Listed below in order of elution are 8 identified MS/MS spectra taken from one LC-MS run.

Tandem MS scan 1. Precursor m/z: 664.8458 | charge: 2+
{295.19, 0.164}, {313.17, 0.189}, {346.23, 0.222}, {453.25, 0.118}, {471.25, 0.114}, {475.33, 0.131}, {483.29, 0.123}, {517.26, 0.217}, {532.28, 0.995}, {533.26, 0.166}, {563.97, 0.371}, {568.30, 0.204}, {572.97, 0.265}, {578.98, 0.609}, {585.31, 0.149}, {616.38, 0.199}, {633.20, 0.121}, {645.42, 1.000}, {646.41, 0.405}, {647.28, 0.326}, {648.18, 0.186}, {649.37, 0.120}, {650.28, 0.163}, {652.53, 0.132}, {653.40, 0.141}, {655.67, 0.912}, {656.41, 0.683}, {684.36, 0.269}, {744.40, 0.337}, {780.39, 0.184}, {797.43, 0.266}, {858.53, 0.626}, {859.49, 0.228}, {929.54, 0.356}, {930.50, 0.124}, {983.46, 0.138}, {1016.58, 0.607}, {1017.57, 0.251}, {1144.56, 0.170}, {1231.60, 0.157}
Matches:
1. NPTSPCLICRPK | fairly high, 90%
Source protein: von Willebrand factor D and EGF domain-containing protein (VWDE, Q8N2E2)
Assignments: 295.19 (b3-H2O), 313.17 (b3), 616.38 (y5), 655.67 (p-H2O²⁺), 929.54 (y8), 930.50 (y8 M+1), 1016.58 (y9), 1017.57 (y9 M+1)

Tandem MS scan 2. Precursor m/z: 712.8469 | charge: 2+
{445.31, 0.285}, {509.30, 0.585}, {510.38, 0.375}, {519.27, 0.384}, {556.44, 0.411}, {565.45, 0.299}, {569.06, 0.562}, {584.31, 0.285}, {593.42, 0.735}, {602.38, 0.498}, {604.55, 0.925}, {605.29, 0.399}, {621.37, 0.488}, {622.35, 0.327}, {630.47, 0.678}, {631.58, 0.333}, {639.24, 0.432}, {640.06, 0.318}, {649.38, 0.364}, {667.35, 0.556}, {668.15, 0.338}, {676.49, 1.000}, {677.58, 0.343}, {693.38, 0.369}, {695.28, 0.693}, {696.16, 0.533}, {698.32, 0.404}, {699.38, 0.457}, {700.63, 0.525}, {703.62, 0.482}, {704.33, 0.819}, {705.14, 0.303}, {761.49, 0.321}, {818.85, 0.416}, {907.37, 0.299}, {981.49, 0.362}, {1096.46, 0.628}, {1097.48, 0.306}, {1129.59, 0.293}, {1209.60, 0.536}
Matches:
1. SQICDNAALYAQK | fairly high, 90%
Source protein: Exportin-2 (CSE1L, P55060)
Assignments: 509.30 (y4), 693.38 (y6), 703.62 (p-H2O²⁺), 1096.46 (y10), 1097.48 (y10 M+1), 1209.60 (y11)

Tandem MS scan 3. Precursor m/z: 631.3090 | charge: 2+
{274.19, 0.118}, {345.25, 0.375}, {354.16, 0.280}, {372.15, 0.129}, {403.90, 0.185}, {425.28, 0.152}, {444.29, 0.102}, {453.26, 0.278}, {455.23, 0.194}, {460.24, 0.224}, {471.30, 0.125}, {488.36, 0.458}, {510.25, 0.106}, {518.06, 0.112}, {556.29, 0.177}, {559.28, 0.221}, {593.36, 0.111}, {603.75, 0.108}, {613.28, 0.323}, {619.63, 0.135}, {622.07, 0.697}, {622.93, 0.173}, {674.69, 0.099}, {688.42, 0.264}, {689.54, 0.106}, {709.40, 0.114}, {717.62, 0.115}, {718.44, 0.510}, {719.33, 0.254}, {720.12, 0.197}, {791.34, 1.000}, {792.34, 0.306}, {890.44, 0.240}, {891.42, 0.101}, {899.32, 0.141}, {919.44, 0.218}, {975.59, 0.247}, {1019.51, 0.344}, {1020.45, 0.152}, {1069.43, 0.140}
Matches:
1. ELEVCEDVAVR | fairly high, 90%
Source protein: Condensin-2 complex subunit D3 (NCAPD3, P42695)
Assignments: 274.19 (y2), 345.25 (y3), 354.16 (b3-H2O), 372.15 (b3), 444.29 (y4), 453.26 (b4-H2O), 471.30 (b4), 510.25 (y9²⁺), 556.29 (b5-H2O), 559.28 (y5), 622.07 (p-H2O²⁺), 688.42 (y6), 689.54 (y6 M+1), 791.34 (y7), 792.34 (y7 M+1), 890.44 (y8), 891.42 (y8 M+1), 899.32 (b8-H2O), 1019.51 (y9), 1020.45 (y9 M+1), 1069.43 (b10-H2O)

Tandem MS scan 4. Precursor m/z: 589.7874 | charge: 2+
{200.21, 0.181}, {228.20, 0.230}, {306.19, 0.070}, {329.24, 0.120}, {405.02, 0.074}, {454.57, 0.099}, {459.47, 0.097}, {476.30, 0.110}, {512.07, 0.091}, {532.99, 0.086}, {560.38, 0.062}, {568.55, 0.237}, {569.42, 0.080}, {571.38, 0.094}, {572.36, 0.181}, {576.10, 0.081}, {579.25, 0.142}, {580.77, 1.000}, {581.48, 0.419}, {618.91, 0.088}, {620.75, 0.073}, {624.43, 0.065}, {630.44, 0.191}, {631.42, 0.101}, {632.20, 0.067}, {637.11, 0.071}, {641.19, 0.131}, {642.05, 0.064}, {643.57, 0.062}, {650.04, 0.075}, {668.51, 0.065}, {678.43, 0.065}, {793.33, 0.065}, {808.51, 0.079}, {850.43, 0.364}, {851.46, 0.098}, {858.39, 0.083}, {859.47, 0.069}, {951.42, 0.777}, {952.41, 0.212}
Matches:
1. NLTGDVCAVMR | fairly high, 90%
Source protein: SWI/SNF complex subunit SMARCC1 (SMARCC1, Q92922)
Assignments: 200.21 (a2), 228.20 (b2), 306.19 (y2), 329.24 (b3), 476.30 (y4), 532.99 (y10²⁺), 572.36 (a6), 579.25 (y5), 580.77 (p-H2O²⁺), 678.43 (y6), 793.33 (y7), 850.43 (y8), 851.46 (y8 M+1), 951.42 (y9), 952.41 (y9 M+1)

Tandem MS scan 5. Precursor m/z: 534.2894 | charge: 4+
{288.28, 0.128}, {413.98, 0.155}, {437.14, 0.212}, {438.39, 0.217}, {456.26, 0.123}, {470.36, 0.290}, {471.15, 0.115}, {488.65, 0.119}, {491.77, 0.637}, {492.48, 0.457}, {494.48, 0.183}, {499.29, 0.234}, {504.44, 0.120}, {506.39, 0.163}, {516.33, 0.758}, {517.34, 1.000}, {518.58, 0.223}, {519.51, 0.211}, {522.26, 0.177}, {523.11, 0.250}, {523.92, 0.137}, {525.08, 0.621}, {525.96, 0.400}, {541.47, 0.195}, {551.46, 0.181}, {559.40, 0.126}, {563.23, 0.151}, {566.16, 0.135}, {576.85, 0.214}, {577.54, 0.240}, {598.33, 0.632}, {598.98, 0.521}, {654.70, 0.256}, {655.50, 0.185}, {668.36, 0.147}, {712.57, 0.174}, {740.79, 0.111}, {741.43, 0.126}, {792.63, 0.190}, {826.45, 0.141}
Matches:
1. KPLVLCGDLNVAHEEIDLR | fairly high, 90%
Source protein: DNA repair nuclease/redox regulator APEX1 (APEX1, P27695)
Assignments: 288.28 (y2), 413.98 (b8²⁺), 437.14 (y11³⁺), 438.39 (b4), 470.36 (b9²⁺), 494.48 (y13³⁺), 516.33 (y4), 541.47 (y9²⁺), 551.46 (b5), 576.85 (b11²⁺), 598.33 (y10²⁺), 712.57 (y12²⁺), 740.79 (y13²⁺), 792.63 (y14²⁺), 826.45 (b8)

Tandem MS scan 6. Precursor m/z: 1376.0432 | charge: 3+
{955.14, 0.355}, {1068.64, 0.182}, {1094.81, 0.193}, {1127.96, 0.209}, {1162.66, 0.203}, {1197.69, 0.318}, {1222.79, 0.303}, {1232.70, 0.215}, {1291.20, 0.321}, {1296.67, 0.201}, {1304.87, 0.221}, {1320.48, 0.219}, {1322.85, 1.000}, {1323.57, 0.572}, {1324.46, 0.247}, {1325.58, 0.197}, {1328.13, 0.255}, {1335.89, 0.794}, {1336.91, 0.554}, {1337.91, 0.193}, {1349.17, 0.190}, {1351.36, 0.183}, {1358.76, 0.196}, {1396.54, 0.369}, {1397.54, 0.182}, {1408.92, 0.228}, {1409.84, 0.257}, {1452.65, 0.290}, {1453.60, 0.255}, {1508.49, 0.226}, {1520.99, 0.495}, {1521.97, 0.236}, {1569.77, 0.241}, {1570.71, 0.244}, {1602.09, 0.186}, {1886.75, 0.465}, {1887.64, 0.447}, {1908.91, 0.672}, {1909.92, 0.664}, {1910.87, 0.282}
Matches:
1. KIIPTLEEGLQLPSPTATSQLPLESDAVECLNYQHYK | fairly high, 90%
Source protein: Heterogeneous nuclear ribonucleoprotein K (HNRNPK, P61978)
Assignments: 955.14 (y16²⁺), 1068.64 (y8), 1094.81 (b10), 1197.69 (y9), 1222.79 (b11), 1296.67 (y10), 1322.85 (b25²⁺), 1335.89 (b12), 1336.91 (b12 M+1), 1396.54 (y25²⁺), 1452.65 (y26²⁺), 1520.99 (b29-H2O²⁺), 1569.77 (y13), 1570.71 (y13 M+1), 1602.09 (y29²⁺), 1886.75 (y34²⁺), 1908.91 (y16), 1909.92 (y16 M+1)

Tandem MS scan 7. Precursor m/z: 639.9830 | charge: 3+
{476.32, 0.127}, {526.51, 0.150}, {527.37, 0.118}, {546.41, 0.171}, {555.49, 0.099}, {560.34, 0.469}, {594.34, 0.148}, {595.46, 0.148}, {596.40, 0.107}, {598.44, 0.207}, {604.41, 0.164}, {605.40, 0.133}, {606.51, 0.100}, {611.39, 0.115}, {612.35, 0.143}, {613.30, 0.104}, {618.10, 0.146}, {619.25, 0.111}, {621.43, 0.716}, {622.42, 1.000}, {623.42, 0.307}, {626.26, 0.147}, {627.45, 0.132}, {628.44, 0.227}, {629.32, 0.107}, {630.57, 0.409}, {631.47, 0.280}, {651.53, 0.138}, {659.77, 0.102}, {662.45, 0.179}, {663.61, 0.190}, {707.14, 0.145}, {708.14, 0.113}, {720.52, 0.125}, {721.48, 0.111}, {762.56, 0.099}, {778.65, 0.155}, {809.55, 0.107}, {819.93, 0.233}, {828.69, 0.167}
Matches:
1. VYLSMLEDTGFWLESK | fairly high, 90%
Theoretical neutral mass: 1916.9230 Da
Mass error: +2.2 ppm
Intensity explained: 12%
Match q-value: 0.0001
Source protein: Condensin-2 complex subunit G2 (NCAPG2, Q86XI2)
Assignments: 476.32 (y4), 555.49 (b10²⁺), 594.34 (b5), 662.45 (y5), 778.65 (b13²⁺), 809.55 (y6), 828.69 (y14²⁺)

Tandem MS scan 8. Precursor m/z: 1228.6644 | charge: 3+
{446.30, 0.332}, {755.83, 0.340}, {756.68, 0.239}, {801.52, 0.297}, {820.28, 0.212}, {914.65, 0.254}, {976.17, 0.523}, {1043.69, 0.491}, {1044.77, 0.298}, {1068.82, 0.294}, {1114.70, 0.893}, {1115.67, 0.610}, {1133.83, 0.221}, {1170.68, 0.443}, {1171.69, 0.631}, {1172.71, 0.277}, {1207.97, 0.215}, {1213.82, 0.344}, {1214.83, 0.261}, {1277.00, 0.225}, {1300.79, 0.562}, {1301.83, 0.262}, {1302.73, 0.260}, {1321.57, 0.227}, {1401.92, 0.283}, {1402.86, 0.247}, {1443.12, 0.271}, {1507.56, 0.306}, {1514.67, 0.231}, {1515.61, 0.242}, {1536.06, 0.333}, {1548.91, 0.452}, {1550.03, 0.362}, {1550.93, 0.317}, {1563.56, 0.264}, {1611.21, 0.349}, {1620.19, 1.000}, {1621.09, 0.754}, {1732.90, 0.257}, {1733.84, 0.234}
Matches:
1. LQESQPGNAVIDKETIDLLAFTSVAELELLGLEK | fairly high, 90%
Theoretical neutral mass: 3682.9557 Da
Mass error: +4.3 ppm
Intensity explained: 59%
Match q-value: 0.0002
Source protein: Splicing regulator SDE2 (SDE2, Q6IQ49)
Assignments: 446.30 (y4), 755.83 (b14²⁺), 801.52 (y7), 914.65 (y8), 1043.69 (y9), 1044.77 (y9 M+1), 1068.82 (b20²⁺), 1114.70 (y10), 1115.67 (y10 M+1), 1207.97 (y22-H2O²⁺), 1213.82 (y11), 1214.83 (y11 M+1), 1277.00 (b24-H2O²⁺), 1300.79 (y12), 1301.83 (y12 M+1), 1321.57 (b25²⁺), 1401.92 (y13), 1402.86 (y13 M+1), 1548.91 (y14), 1563.56 (b29²⁺), 1620.19 (b30²⁺), 1732.90 (y16), 1733.84 (y16 M+1)

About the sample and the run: The sample material stems from Homo sapiens. Sample details: extract: on-bead tryptic digest of immunoprecipitate; method: Orbitrap Fusion Lumos, 50 cm C18 column. Protease used: trypsin. Dissociation method: CID. Low-resolution MS/MS; allow 0.5 m/z on fragment masses.